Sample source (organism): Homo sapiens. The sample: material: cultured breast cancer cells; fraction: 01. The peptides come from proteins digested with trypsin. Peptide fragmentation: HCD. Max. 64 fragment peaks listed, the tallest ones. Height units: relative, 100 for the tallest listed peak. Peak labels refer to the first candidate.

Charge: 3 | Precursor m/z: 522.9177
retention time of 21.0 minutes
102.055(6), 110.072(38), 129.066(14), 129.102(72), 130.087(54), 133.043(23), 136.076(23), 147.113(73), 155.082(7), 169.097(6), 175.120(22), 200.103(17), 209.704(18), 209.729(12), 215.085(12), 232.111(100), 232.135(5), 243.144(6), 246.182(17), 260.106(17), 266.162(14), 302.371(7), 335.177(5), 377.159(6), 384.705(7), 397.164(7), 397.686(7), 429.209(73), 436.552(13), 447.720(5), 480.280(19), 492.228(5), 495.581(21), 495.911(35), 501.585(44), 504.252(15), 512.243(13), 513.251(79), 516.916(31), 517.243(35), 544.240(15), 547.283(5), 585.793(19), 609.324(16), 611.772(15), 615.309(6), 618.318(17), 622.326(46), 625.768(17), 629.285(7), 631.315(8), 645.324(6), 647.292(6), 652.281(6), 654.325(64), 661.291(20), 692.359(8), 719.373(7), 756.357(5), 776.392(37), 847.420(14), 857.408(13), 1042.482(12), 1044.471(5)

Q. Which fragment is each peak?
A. 102.06 = Imm-E, 110.07 = Imm-H, 129.10 = y1-18, 130.09 = y1-17, 133.04 = a1, 136.08 = Imm-Y, 147.11 = y1, 232.11 = a2, 232.14 = y4-17^2, 246.18 = y2, 260.11 = b2, 266.16 = internal HK, 397.16 = b3, 397.69 = b7-17^2, 436.55 = y11^3, 480.28 = y4, 501.59 = precursor-64^3, 516.92 = precursor-18^3, 517.24 = precursor-17^3, 544.24 = b9^2, 585.79 = y10^2, 609.32 = y5, 622.33 = y11-64^2, 625.77 = b10^2, 645.32 = y11-18^2, 652.28 = b11-18^2, 654.33 = y11^2, 661.29 = b11^2, 692.36 = y6-64, 756.36 = y6, 1042.48 = y9

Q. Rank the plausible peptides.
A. C[+57.0215]VHKATNM[+15.9949]EYAVK [0.99]